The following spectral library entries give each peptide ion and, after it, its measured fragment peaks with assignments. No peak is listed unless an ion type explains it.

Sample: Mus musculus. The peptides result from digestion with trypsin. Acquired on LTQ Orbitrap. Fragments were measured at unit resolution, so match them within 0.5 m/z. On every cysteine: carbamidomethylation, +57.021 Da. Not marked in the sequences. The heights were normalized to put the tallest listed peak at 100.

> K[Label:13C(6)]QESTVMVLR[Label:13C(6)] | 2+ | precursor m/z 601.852
245.2 9 b2-18
294.3 8 y2
375.1 5 b3-17
393.4 10 y3
524.3 20 y4
592.8 100 parent-18^2+
623.3 9 y5
624.3 5 y5 isotope
724.5 13 y6
810.5 5 b7
811.4 33 y7
812.5 19 y7 isotope
909.3 4 b8
940.5 75 y8
941.5 33 y8 isotope
1022.4 7 b9
1051.6 15 y9-17
1052.7 6 y9-17 isotope
1068.5 82 y9
1069.5 55 y9 isotope
Confidence: almost certain

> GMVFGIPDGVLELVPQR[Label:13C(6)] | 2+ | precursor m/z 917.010
406.3 45 y3
407.3 4 y3 isotope
492.2 3 b5
505.3 19 y4
506.4 4 y4 isotope
577.1 9 a6
587.2 12 b6-18
588.2 1 b6-18 isotope
605.1 28 b6
606.2 7 b6 isotope
618.4 4 y5
747.3 6 y6
748.3 2 y6 isotope
773.5 10 y14^2+
860.4 6 y7
861.4 3 y7 isotope
973.3 3 b10
1016.4 6 y9
1086.4 3 b11
1087.4 2 b11 isotope
1228.5 100 y11
1229.5 52 y11 isotope
1310.4 2 b13-18
1328.3 13 b13
1329.4 8 b13 isotope
1341.6 3 y12
1342.7 2 y12 isotope
1398.7 5 y13
1427.4 50 b14
1428.4 43 b14 isotope
Confidence: almost certain

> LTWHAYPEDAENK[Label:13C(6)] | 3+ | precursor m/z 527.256
267.3 4 y2
377.8 29 b6-18^2+
379.2 2 y3-17
386.7 8 b6^2+
404.8 100 y7^2+
467.2 9 y4
499.6 8 b8^2+
557.3 6 b9^2+
582.3 16 y5
609.2 2 b5
683.1 44 y11^2+
711.4 4 y6
734.0 10 y12^2+
754.2 8 b6-18
772.1 51 b6
773.3 13 b6 isotope
808.3 28 y7
971.3 2 y8
1042.3 4 y9
Confidence: almost certain

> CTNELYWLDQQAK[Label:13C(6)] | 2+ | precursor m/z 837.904
480.2 20 y4
488.2 8 b4-17
505.1 8 b4
595.3 12 y5
618.2 15 b5
708.3 33 y6
781.1 31 b6
782.2 12 b6 isotope
894.3 100 y7
895.4 11 y7 isotope
949.3 15 b7-18
950.2 29 b7-17
1057.4 83 y8
1195.3 13 b9
1299.6 11 y10
1451.5 8 b11
Confidence: almost certain